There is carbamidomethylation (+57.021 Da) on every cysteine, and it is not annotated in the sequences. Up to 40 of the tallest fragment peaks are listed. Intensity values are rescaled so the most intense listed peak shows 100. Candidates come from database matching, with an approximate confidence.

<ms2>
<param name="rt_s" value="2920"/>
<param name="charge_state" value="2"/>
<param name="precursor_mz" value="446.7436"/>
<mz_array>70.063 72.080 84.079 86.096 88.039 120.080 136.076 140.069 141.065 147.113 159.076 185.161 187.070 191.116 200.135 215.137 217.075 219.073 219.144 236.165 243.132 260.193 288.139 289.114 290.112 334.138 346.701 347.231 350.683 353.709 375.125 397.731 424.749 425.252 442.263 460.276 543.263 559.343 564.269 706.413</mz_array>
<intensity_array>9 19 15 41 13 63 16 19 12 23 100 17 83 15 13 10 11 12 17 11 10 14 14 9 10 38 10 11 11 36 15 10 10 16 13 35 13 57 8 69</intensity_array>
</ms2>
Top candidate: DAFVEALK [98%]
Molecular formula: C41H65N9O13
Calculated monoisotopic mass: 891.4702 Da
Precursor error: +2.8 ppm
Share of listed intensity explained: 65%
Backbone bonds with an ion: 5 of 7
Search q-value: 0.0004
Marked peaks: [(159.076, "a2"), (187.070, "b2"), (706.413, "y6"), (120.080, "imm F"), (559.343, "y5"), (86.096, "imm L/I"), (334.138, "b3"), (353.709, "y6²⁺"), (460.276, "y4"), (147.113, "y1"), (72.080, "imm V"), (260.193, "y2"), (442.263, "y4-H2O"), (88.039, "a1")]

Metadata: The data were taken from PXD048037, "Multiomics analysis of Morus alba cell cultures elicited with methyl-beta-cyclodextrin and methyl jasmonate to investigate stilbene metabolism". The origin of the sample is Morus alba. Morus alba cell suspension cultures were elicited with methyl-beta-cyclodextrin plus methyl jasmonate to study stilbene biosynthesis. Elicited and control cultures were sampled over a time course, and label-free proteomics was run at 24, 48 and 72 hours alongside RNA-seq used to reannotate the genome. The sample: material: suspension culture cells; extract: total protein, phenol extraction, tryptic digest. Proteins were cut into peptides with trypsin. Run on 6550 iFunnel Q-TOF LC/MS, fragmented with CID.